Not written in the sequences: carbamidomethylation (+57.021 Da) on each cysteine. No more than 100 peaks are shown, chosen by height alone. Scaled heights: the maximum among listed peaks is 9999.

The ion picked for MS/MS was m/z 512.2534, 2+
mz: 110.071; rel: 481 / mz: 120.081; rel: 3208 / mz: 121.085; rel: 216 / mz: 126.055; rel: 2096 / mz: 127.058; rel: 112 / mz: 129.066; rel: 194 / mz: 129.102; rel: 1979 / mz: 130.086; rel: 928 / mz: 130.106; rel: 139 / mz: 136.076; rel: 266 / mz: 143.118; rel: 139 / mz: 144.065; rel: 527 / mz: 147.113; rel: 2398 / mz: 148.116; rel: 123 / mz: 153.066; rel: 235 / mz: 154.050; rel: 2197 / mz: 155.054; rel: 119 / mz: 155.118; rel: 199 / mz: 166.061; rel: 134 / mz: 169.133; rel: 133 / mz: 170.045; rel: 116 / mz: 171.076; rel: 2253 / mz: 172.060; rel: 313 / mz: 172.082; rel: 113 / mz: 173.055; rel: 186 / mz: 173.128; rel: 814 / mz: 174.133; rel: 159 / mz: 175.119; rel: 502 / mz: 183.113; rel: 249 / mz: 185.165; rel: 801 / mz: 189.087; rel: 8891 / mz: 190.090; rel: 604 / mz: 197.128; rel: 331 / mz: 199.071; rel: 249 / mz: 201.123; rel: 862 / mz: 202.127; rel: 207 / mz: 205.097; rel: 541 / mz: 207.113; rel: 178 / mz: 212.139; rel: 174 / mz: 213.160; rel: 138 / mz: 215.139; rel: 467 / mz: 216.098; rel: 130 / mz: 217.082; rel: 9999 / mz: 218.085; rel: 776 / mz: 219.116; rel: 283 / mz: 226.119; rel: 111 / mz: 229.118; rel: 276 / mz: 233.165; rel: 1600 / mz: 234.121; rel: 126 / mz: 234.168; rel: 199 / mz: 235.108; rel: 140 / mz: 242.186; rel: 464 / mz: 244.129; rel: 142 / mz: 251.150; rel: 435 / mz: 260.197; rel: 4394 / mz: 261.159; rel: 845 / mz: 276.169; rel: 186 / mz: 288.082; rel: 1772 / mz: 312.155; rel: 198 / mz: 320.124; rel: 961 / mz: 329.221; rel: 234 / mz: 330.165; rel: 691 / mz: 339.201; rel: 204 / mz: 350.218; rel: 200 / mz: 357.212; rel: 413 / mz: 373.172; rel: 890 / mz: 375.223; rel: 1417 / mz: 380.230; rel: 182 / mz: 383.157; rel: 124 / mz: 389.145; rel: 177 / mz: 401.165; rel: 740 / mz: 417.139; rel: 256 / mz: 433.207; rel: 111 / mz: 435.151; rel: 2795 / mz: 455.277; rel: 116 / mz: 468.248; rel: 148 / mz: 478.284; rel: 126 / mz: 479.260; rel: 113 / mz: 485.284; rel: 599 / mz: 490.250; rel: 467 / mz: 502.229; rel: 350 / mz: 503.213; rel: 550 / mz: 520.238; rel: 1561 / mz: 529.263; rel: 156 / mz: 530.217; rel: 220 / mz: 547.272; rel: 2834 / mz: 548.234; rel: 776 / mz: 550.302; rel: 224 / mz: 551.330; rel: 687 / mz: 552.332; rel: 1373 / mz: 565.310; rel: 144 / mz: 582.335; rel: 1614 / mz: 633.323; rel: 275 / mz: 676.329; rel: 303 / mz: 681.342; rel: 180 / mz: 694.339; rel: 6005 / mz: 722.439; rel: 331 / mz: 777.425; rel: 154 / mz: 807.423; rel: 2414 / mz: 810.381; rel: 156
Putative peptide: SEIFGDDLK (confidence 99%)
Modifications: none | Chemical formula: C45H70N10O17 | Precursor mass error: +0.2 ppm | Explained intensity: 69% | Cleavages seen: 7 of 8 | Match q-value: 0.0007 | Neutral mass: 1022.492 Da
Assignments: 217.082 b2 | 189.087 a2 | 694.339 y6 | 260.197 y2 | 120.081 imm. F | 547.272 y5 | 435.151 internal FGDD | 807.423 y7 | 147.113 y1 | 129.102 y1-H2O | 288.082 internal GDD | 233.165 internal IF-CO | 375.223 y3 | 320.124 internal FGD | 130.086 y1-NH3 | 201.123 internal DL-CO | 261.159 internal IF | 218.085 b2 M+1 | 401.165 internal GDDL | 330.165 b3 | 190.090 a2 M+1 | 205.097 internal FG | 490.250 y4 | 242.186 y2-H2O | 357.212 y3-H2O | 676.329 y6-H2O | 229.118 internal DL | 199.071 b2-H2O | 121.085 imm. F M+1 | 202.127 internal DL-CO M+1 | 234.168 internal IF-CO M+1 | 312.155 b3-H2O | 173.055 internal GD | 529.263 y5-H2O | 130.106 y1-H2O M+1 | 148.116 y1 M+1 | 433.207 internal IFGD

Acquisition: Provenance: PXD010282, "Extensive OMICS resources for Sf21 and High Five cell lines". The study covers Spodoptera frugiperda and Trichoplusia ni. Conditions of this sample: strain: Sf21; material: cells; extract: tryptic peptides, high pH reversed-phase prefractionated; method: MaxQuant Andromeda peak list, HCD FTMS. Peptides were generated by digestion with trypsin. Fragments with a clear isotope pattern were recalculated as singly charged ions.